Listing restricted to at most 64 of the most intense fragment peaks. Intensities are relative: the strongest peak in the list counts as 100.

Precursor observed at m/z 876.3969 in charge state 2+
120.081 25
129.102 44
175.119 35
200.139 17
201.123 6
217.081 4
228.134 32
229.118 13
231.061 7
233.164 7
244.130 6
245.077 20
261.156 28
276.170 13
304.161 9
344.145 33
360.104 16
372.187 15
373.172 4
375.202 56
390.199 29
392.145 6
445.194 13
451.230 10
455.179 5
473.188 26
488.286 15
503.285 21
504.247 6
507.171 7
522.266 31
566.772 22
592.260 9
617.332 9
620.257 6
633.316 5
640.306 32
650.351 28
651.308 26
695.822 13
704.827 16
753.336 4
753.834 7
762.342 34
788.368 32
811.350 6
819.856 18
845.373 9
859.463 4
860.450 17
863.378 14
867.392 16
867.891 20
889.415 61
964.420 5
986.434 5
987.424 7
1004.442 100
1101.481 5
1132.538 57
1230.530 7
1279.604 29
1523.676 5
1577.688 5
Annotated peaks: 1004.442 = y_8; 889.415 = y_7; 1132.538 = y_9; 175.119 = y_1; 762.342 = y_12 2+; 344.145 = b_3; 640.306 = y_10 2+; 788.368 = y_6; 522.266 = y_4; 1279.604 = y_10; 473.188 = b_4; 651.308 = y_5; 120.081 = imm(F); 566.772 = y_9 2+; 245.077 = int(DE); 867.891 = precursor-NH3 2+; 819.856 = y_13 2+; 867.392 = precursor-H2O 2+; 360.104 = int(DDE); 704.827 = y_11 2+; 863.378 = b_7; 445.194 = a_4; 695.822 = y_11-H2O 2+; 276.170 = int(FK); 229.118 = b_2; 451.230 = y_3; 845.373 = b_7-H2O; 592.260 = a_5; 304.161 = y_2; 507.171 = int(DDEF); 231.061 = int(DD); 753.834 = y_12-NH3 2+; 987.424 = y_8-NH3; 1230.530 = b_10; 201.123 = a_2; 392.145 = int(DEF); 620.257 = b_5; 244.130 = int(KD); 1523.676 = y_12; 964.420 = b_8; 986.434 = y_8-H2O; 1101.481 = b_9; 455.179 = b_4-H2O; 217.081 = int(DT); 753.336 = y_12-H2O 2+
Likeliest peptide: LDDEFKDTHEAFER
How sure: 0.99
Chemical formula: C76H110N20O28
Theoretical neutral mass: 1750.7798 Da
Bonds covered: 13 of 13
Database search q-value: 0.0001
Measured neutral mass: 1750.779 Da
Stretches of unproven order: none

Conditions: The peptides result from digestion with trypsin. Run on Orbitrap Exploris 480, fragmented with HCD.